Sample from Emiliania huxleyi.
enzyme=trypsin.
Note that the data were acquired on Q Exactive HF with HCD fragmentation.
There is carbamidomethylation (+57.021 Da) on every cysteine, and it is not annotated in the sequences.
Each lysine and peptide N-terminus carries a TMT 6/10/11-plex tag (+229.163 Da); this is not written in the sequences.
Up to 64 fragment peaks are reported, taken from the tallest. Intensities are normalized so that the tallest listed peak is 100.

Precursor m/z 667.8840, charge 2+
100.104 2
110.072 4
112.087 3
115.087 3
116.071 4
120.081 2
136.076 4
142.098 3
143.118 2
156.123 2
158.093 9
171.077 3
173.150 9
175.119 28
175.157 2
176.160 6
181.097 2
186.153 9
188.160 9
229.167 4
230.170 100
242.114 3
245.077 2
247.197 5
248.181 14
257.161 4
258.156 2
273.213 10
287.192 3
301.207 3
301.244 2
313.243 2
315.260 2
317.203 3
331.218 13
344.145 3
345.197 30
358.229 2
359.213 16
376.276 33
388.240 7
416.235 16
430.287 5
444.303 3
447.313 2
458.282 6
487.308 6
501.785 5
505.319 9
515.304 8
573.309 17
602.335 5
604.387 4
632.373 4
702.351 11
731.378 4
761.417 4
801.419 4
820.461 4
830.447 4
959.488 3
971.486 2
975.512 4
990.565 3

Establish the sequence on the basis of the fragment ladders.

The precursor ion at m/z 667.8840 carries charge 2+, so its neutral mass is 1333.753 Da.

y-ion ladder, read starting at the C-terminus, from H2O plus a proton (19.018):
y1 376.276: +357.258 = K(+229.16)
y2 505.319: +129.043 = E
y3 604.387: +99.068 = V
y5 820.461: +216.074 = a gap (could be D + T, or E + S, in either order)
y7 990.565: +170.104 = a gap (could be A + V, or G + L/I, in either order)
Subtract the last y ion from the whole peptide (MH+): 344.20 = D with the terminal +229.16

b ions read from the N-terminal end; the starting point is a proton (1.007):
b1 345.197: +344.190 = D with the terminal +229.16
b2 416.235: +71.038 = A
b3 515.304: +99.069 = V
b4 602.335: +87.031 = S
b5 731.378: +129.043 = E
b6 830.447: +99.069 = V
b7 959.488: +129.041 = E
Final b -> MH+ less water: 357.26 = K(+229.16)

The matching peptide is DAVSEVEK; 1333.749 Da is its calculated mass.

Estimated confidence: 0.99
Fragment matches:
tag ion: 230.170
a1: 317.203
b1: 345.197
y1: 376.276
a2: 388.240
b2: 416.235
a3: 487.308
y2: 505.319
b3: 515.304
b4: 602.335
y3: 604.387
b5: 731.378
y5: 820.461
b6: 830.447
b7: 959.488
y7: 990.565